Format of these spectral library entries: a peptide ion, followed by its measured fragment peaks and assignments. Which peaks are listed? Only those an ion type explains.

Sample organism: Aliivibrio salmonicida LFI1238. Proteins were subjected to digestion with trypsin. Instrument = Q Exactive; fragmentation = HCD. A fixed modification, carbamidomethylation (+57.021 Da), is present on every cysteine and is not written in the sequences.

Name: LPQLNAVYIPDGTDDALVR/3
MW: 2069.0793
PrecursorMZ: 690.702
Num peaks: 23
175.119 54 y1
211.144 8 b2
270.109 9 internal PDG
339.203 24 b3
387.271 15 y3
453.247 13 internal PQLN
458.309 36 y4
520.754 11 y10-H2O²⁺
524.282 15 internal PQLNA
529.760 45 y10²⁺
573.336 29 y5
623.352 13 internal PQLNAV
637.367 22 b6
688.361 17 y6
719.409 19 b7-NH3
736.436 31 b7
846.432 55 y8
871.504 10 a8
882.473 12 b8-NH3
899.501 19 b8
961.459 43 y9
1040.500 12 y10-H2O
1058.511 100 y10
Probability correct: 99%

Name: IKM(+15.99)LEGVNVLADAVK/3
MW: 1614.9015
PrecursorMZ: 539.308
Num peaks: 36
129.102 100 y1-H2O
130.086 14 y1-NH3
147.113 26 y1
159.113 7 y3²⁺
242.186 7 b2
246.181 14 y2
258.108 23 internal ADA
271.140 4 internal GVN
286.139 6 internal EGV
300.155 14 internal LEG
317.218 18 y3
327.202 3 internal NVL
357.177 10 internal ADAV
371.192 15 internal LADA
389.222 4 b3
390.169 6 internal M(+15.99)LE
399.223 4 internal LEGV
432.245 15 y4
447.191 3 internal M(+15.99)LEG
451.242 3 b8²⁺
502.303 3 b4
503.282 56 y5
518.265 5 internal KM(+15.99)LE
616.366 63 y6
624.372 3 b6-CH4SO
631.349 5 b5
688.366 9 b6
715.434 15 y7
723.440 4 b7-CH4SO
787.438 9 b7
812.453 3 y8-NH3
829.477 14 y8
837.484 4 b8-CH4SO
884.454 3 b8-NH3
901.480 13 b8
1000.549 4 b9
Probability correct: 99%

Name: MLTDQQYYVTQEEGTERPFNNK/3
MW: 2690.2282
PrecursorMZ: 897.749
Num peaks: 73
189.087 3 internal TD-CO
197.128 3 internal LT-H2O
215.139 7 internal LT
217.082 10 internal TD
217.137 100 a2
230.113 10 internal TQ
235.144 6 internal YV-CO
240.098 9 internal QE-H2O
244.093 10 internal DQ
245.132 37 b2
257.124 9 internal QQ
258.108 3 internal QE
261.155 8 y2
263.139 5 internal YV
264.134 4 internal QY-CO
292.129 6 internal QY
299.139 10 internal YY-CO
327.133 16 internal YY
345.140 12 internal TDQ
346.179 13 b3
359.153 3 internal TQE
364.187 3 internal YVT
372.151 8 internal DQQ
375.198 7 y3
443.195 3 b4-H2O
455.191 9 internal QYY
458.225 4 internal LTDQ
461.206 6 b4
473.198 9 internal TDQQ
531.769 4 y9²⁺
535.213 5 internal DQQY
571.254 3 b5-H2O
589.265 3 b5
619.320 15 y5
660.813 3 y11²⁺
716.328 6 y12-NH3²⁺
724.842 5 y12²⁺
766.854 3 y13-NH3²⁺
775.364 18 y13²⁺
775.423 7 y6
775.866 20 y13²⁺ isotope
824.899 14 y14²⁺
862.372 3 b7-H2O
863.373 3 b7-H2O isotope
880.385 3 b7
904.466 4 y7
906.430 19 y15²⁺
979.455 4 y16-NH3²⁺
987.963 22 y16²⁺
1005.509 4 y8
1042.984 3 y17-H2O²⁺
1043.484 9 y17-NH3²⁺
1045.509 4 y9-NH3
1051.993 7 y17²⁺
1062.531 25 y9
1107.016 3 y18-H2O²⁺
1116.023 4 y18²⁺
1116.522 5 y18²⁺ isotope
1173.541 7 y19²⁺
1174.542 10 y10-NH3
1191.577 15 y10
1216.049 4 b20²⁺
1224.059 11 y20²⁺
1280.605 4 y21²⁺
1302.613 3 y11-H2O
1303.591 6 y11-NH3
1320.616 20 y11
1431.655 6 y12-NH3
1448.678 10 y12
1532.703 7 y13-NH3
1549.723 31 y13
1648.792 12 y14
1811.855 11 y15
Probability correct: 99%

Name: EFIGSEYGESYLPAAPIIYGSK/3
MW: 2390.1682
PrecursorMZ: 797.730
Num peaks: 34
240.134 34 internal PAA
249.123 21 a2
256.093 13 internal GSE-H2O
259.107 6 b2-H2O
274.103 12 internal GSE
277.118 20 b2
282.181 5 internal LPA
291.166 9 y3
324.228 14 internal PII
337.187 5 internal PAAP
350.134 7 internal EYG
372.192 9 b3-H2O
389.228 5 y7²⁺
395.265 5 internal APII
429.214 9 b4-H2O
437.167 7 internal GSEY
450.271 13 internal PAAPI
454.229 30 y4
487.290 5 internal PIIY
508.792 24 y10²⁺
563.355 13 internal PAAPII
567.314 21 y5
645.289 7 b6-H2O
680.393 5 y6
777.450 58 y7
808.350 5 b7-H2O
826.359 6 b7
848.486 25 y8
919.525 18 y9
1016.577 100 y10
1081.445 11 b10-H2O
1099.459 6 b10
1129.658 6 y11
1244.508 5 b11-H2O
Probability correct: 99%

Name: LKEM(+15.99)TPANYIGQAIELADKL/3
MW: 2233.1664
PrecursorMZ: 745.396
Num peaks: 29
242.186 30 b2
257.124 34 internal GQA
260.197 72 y2
283.140 32 internal PAN
300.154 15 internal LAD
313.186 13 internal QAI
314.171 24 internal AIE
334.176 22 internal YIG
349.151 15 internal ANY
356.217 14 internal IEL
370.208 13 internal IGQA
375.224 28 y3
427.255 19 internal AIEL
428.252 19 y4-H2O
446.203 22 internal PANY
446.261 38 y4
532.758 25 b9²⁺
559.345 38 y5
619.312 19 b5
670.379 18 y6-H2O
688.387 37 y6
787.400 13 b7
801.471 40 y7
872.510 35 y8
901.445 62 b8
1047.486 16 b9-NH3
1057.590 100 y10
1064.508 55 b9
1170.676 18 y11
Probability correct: 99%